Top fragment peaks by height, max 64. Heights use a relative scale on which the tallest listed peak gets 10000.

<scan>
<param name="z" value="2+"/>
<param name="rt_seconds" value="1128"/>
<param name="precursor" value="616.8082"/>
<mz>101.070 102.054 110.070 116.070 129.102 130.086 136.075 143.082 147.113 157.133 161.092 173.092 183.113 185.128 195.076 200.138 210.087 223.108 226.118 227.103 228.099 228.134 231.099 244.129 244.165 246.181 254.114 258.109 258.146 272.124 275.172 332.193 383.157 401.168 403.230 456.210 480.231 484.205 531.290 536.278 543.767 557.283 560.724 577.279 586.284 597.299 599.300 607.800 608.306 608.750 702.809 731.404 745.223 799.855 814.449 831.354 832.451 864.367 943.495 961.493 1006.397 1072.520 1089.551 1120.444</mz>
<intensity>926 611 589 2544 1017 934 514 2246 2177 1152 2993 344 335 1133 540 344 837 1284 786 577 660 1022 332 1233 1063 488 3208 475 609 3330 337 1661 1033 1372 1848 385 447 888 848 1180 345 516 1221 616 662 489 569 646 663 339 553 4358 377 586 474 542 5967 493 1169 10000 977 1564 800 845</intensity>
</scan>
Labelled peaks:
| m/z | ion |
|---|---|
| 101.070 | Imm-Q |
| 102.054 | Imm-E |
| 116.070 | a1 |
| 129.102 | y1-H2O |
| 130.086 | y1-NH3 |
| 147.113 | y1 |
| 231.099 | internal ET |
| 244.129 | a2 |
| 254.114 | b2-H2O |
| 258.109 | internal QE |
| 258.146 | y2-NH3 |
| 272.124 | b2 |
| 275.172 | y2 |
| 332.193 | y3 |
| 383.157 | b3-H2O |
| 401.168 | b3 |
| 403.230 | y4 |
| 484.205 | b4-H2O |
| 531.290 | y5 |
| 536.278 | y10-H2O++ |
| 607.800 | p-H2O++ |
| 608.306 | p-H2O++ iso1 |
| 731.404 | y7 |
| 814.449 | y8-H2O |
| 832.451 | y8 |
| 961.493 | y9 |
| 1072.520 | y10-NH3 |
| 1089.551 | y10 |
Putative peptide: (ac)-TQETLSQAGQK
Probability correct: 99%
Elemental formula: C50H85N15O21
Calculated mass: 1231.6044 Da
Mass error: -2.1 ppm
Share of listed intensity explained: 65%
Cleavages seen: 9 of 10
Protein: Tumor protein D54 (TPD52L2, O43399)
Location: 129-139
Precursor neutral mass: 1231.602 Da
Order not fixed by the main ion series: L5-S6

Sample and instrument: This one is from Homo sapiens. Proteins were cut into peptides with trypsin. The peptide ions were fragmented by HCD.